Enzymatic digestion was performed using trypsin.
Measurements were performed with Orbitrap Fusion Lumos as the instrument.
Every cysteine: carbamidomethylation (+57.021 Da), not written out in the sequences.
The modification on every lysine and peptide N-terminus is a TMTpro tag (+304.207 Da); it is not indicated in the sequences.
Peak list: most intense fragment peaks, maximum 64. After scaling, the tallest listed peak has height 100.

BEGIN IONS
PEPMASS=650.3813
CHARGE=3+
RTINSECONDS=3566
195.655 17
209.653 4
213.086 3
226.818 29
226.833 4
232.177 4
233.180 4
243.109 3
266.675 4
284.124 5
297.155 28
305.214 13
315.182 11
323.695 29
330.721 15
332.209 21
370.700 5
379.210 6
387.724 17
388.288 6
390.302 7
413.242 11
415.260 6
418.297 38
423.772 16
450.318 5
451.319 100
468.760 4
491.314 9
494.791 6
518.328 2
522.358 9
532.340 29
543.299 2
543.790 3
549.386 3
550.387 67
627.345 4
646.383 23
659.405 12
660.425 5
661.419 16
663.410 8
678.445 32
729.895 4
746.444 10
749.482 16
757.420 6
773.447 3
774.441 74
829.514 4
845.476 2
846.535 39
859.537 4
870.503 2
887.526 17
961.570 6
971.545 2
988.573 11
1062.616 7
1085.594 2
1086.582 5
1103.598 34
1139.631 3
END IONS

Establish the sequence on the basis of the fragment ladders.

The uncharged mass of the precursor at m/z 650.3813 (3+) is 1948.122 Da.

y series | from C-terminus | start H2O + H+ (19.018):
y1 451.319: +432.301 = K(+304.21)
y2 550.387: +99.068 = V
y3 678.445: +128.058 = Q
y4 749.482: +71.037 = A
y5 846.535: +97.053 = P
y6 961.570: +115.035 = D
y7 1062.616: +101.046 = T
The whole peptide (MH+) lies 886.51 above the last y ion, matching residues not identified by this step

b-ion ladder, read starting at the N-terminus, from a single proton (1.007):
b1 418.297: +417.290 = L/I with the terminal +304.21
b2 532.340: +114.043 = N
b3 646.383: +114.043 = N
b4 774.441: +128.058 = Q
b5 887.526: +113.085 = L/I
b6 988.573: +101.047 = T
b7 1103.598: +115.025 = D

Peptide matched to the spectrum: INNQITDPAQVK, computed mass 1948.124 Da. Telling L from I takes more than these masses.

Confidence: 0.99
Matched peaks: 213.09 is int. DP | 243.11 is int. NQ | 284.12 is int. DPA | 297.16 is int. PAQ | 305.21 is cleaved tag | 390.30 is a1 | 415.26 is y5-NH3++ | 418.30 is b1 | 423.77 is y5++ | 451.32 is y1 | 532.34 is b2 | 550.39 is y2 | 646.38 is b3 | 661.42 is y3-NH3 | 678.45 is y3 | 746.44 is a4 | 749.48 is y4 | 757.42 is b4-NH3 | 774.44 is b4 | 829.51 is y5-NH3 | 846.54 is y5 | 870.50 is b5-NH3 | 887.53 is b5 | 961.57 is y6 | 971.55 is b6-NH3 | 988.57 is b6 | 1062.62 is y7 | 1085.59 is b7-H2O | 1086.58 is b7-NH3 | 1103.60 is b7